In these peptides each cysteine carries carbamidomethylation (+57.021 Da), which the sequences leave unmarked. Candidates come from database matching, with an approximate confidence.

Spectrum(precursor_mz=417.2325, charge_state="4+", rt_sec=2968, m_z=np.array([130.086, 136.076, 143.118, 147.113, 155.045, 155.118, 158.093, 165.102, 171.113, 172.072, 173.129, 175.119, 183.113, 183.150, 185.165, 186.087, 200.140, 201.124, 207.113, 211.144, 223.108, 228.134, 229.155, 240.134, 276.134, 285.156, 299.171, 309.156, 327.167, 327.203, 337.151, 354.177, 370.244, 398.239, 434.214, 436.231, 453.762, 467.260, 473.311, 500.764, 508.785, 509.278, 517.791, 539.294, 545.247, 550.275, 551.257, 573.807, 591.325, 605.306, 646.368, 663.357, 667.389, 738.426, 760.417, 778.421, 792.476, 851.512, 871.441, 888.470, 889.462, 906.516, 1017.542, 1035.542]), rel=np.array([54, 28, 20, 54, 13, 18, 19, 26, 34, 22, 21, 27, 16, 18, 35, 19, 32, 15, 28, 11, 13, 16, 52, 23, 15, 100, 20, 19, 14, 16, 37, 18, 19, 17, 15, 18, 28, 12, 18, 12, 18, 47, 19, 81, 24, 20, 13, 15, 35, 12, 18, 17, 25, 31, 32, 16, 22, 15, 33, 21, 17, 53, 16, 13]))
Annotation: 147.113 y(1) +K, 473.311 y(4) +PTK, 792.476 y(6) +YR, 906.516 y(7) +N, 453.762 y(7)(2+), 517.791 y(8)(2+) +Q, 591.325 y(9)(2+) +F, 171.113 b(2) +IG, 285.156 b(3) +N, 398.239 b(4) +L, 130.086 y(1)-NH3, 1017.542 y(8)-NH3, 508.785 y(8)-H2O(2+), 509.278 y(8)-NH3(2+), 467.260 b(5)-H2O, 143.118 a(2), 370.244 a(4), 327.203 int. PTK, 434.214 int. NYR, 136.076 imm. Y
Hits:
- IGNLSFQNYRPTKK (confidence 0.99)
Modified residues: none; Precursor mass error: +0.6 ppm; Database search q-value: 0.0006; Organism: Cajanus cajan; Observed mass: 1664.901 Da; Order not shown by the fragments: I1-G2, Y9-R10, P11-K13

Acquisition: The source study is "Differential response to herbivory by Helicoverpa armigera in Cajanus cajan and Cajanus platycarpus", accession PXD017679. Sample species: Cajanus cajan. Experimental condition: material: leaf. Cleaved with trypsin. Instrument for these spectra: Q Exactive HF.